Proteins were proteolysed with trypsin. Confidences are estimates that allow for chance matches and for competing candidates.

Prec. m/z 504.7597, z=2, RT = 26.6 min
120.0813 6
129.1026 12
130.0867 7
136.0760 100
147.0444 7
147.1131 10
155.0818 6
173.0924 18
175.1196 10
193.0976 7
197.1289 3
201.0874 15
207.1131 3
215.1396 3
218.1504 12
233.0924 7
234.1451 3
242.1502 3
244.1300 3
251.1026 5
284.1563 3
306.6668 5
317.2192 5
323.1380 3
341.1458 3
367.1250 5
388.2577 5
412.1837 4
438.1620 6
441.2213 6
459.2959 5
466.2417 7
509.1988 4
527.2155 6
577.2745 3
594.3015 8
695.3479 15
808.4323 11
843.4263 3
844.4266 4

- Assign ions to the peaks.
  y1 +R	175.1196
y3 +YQ	466.2417
y4 +Q	594.3015
y5 +T	695.3479
y6 +L	808.4323
b2 +AE	201.0874
y4-NH3	577.2745
a2	173.0924
int LT-H2O	197.1289
int LT	215.1396
imm. Y	136.0760

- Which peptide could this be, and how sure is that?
  AELTQYQR
Probability: 0.99
Other candidates: none found

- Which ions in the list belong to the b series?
  b2.

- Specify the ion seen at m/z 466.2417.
  The signal at m/z 466.2417 corresponds to y3, namely the last 3 residues (YQR), charge 1+.